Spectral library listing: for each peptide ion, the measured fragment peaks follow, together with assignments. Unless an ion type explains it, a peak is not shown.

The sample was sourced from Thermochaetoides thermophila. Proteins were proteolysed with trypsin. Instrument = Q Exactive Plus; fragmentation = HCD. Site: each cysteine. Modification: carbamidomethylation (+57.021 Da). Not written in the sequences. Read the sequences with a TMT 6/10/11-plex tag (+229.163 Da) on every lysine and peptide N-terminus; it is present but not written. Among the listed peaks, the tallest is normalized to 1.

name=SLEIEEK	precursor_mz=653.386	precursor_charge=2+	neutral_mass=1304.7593
m/z & Intensität & Zuordnung \\
230.170 & 1.00 & intact tag \\
289.207 & 0.08 & a1 \\
317.201 & 0.29 & b1 \\
376.275 & 0.48 & y1 \\
402.291 & 0.08 & a2 \\
412.275 & 0.02 & b2-H2O \\
430.285 & 0.17 & b2 \\
487.308 & 0.02 & y2-H2O \\
505.317 & 0.26 & y2 \\
531.333 & 0.07 & a3 \\
559.328 & 0.52 & b3 \\
616.348 & 0.03 & y3-H2O \\
634.361 & 0.32 & y3 \\
644.381 & 0.29 & prec-H2O(2+) \\
672.412 & 0.23 & b4 \\
747.445 & 0.33 & y4 \\
773.456 & 0.04 & a5 \\
801.455 & 0.29 & b5 \\
858.481 & 0.04 & y5-H2O \\
876.488 & 0.24 & y5 \\
930.499 & 0.23 & b6 \\
989.572 & 0.19 & y6 \\
Certainty: almost certain, 99%

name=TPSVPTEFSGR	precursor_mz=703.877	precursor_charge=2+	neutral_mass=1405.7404
m/z & Intensität & Zuordnung \\
112.087 & 0.02 & Imm-R-NH3 \\
120.080 & 0.04 & Imm-F \\
158.092 & 0.04 & y1-NH3 \\
167.081 & 0.02 & internal-PS-H2O \\
175.119 & 0.08 & y1 \\
185.092 & 0.03 & internal-PS \\
199.107 & 0.02 & internal-PT \\
215.113 & 0.02 & y2-NH3 \\
230.170 & 0.43 & intact tag \\
232.140 & 0.02 & y2 \\
302.145 & 0.04 & y3-NH3 \\
303.222 & 0.24 & a1 \\
310.138 & 0.03 & internal-PTE-H2O \\
319.171 & 0.02 & y3 \\
328.150 & 0.04 & internal-PTE \\
331.217 & 0.50 & b1 \\
449.212 & 0.03 & y4-NH3 \\
466.240 & 0.13 & y4 \\
475.219 & 0.02 & internal-PTEF \\
487.307 & 0.02 & a3 \\
515.301 & 0.08 & b3 \\
586.374 & 0.11 & a4 \\
596.361 & 0.02 & b4-H2O \\
614.370 & 0.25 & b4 \\
694.871 & 0.19 & prec-H2O(2+) \\
776.355 & 0.07 & y7-NH3 \\
793.383 & 0.32 & y7 \\
812.475 & 0.04 & b6 \\
892.451 & 0.05 & y8 \\
913.519 & 0.02 & a7 \\
941.513 & 0.13 & b7 \\
979.484 & 0.06 & y9 \\
1058.524 & 0.04 & y10-H2O \\
1076.535 & 1.00 & y10 \\
1088.575 & 0.03 & b8 \\
1175.607 & 0.02 & b9 \\
Certainty: almost certain, 99%

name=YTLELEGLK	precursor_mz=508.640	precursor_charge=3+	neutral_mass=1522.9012
m/z & Intensität & Zuordnung \\
102.055 & 0.12 & Imm-E \\
143.118 & 0.04 & internal-GL-CO \\
169.060 & 0.01 & internal-EG-H2O \\
171.113 & 0.01 & internal-GL \\
187.071 & 0.02 & internal-EG \\
197.128 & 0.02 & internal-TL-H2O \\
215.139 & 0.05 & internal-TL \\
225.123 & 0.01 & internal-LE-H2O \\
230.170 & 0.08 & intact tag \\
243.133 & 0.07 & internal-LE \\
245.183 & 0.03 & y2(2+) \\
300.155 & 0.02 & internal-LEG \\
365.238 & 0.01 & a1 \\
376.275 & 0.65 & y1 \\
393.233 & 0.05 & b1 \\
466.285 & 0.01 & a2 \\
476.270 & 0.03 & b2-H2O \\
489.359 & 0.17 & y2 \\
494.280 & 0.21 & b2 \\
528.371 & 0.01 & y3-H2O \\
546.380 & 0.73 & y3 \\
579.370 & 0.04 & a3 \\
589.354 & 0.03 & b3-H2O \\
607.364 & 0.30 & b3 \\
657.413 & 0.10 & y4-H2O \\
675.423 & 0.23 & y4 \\
708.412 & 0.11 & a4 \\
718.397 & 0.01 & b4-H2O \\
736.407 & 1.00 & b4 \\
788.507 & 0.04 & y5 \\
821.497 & 0.02 & a5 \\
831.481 & 0.02 & b5-H2O \\
849.491 & 0.23 & b5 \\
978.533 & 0.04 & b6 \\
1035.556 & 0.08 & b7 \\
Certainty: almost certain, 99%

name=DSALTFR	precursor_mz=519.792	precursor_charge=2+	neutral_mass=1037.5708
m/z & Intensität & Zuordnung \\
112.087 & 0.09 & Imm-R-NH3 \\
120.081 & 0.49 & Imm-F \\
157.108 & 0.03 & y1-H2O \\
158.092 & 0.22 & y1-NH3 \\
175.119 & 0.88 & y1 \\
221.128 & 0.13 & internal-TF-CO \\
230.170 & 0.36 & intact tag \\
249.123 & 0.10 & internal-TF \\
305.160 & 0.37 & y2-NH3 \\
322.186 & 0.10 & y2 \\
345.196 & 0.31 & b1 \\
404.233 & 0.05 & a2 \\
406.207 & 0.15 & y3-NH3 \\
423.234 & 0.08 & y3 \\
432.228 & 0.17 & b2 \\
475.271 & 0.12 & a3 \\
503.266 & 0.69 & b3 \\
510.787 & 0.30 & prec-H2O(2+) \\
536.318 & 0.08 & y4 \\
588.355 & 0.16 & a4 \\
607.355 & 0.12 & y5 \\
616.349 & 1.00 & b4 \\
676.377 & 0.03 & y6-H2O \\
689.402 & 0.11 & a5 \\
694.387 & 0.87 & y6 \\
699.387 & 0.42 & b5-H2O \\
717.397 & 0.88 & b5 \\
836.472 & 0.10 & a6 \\
846.456 & 0.11 & b6-H2O \\
864.467 & 0.15 & b6 \\
Certainty: almost certain, 99%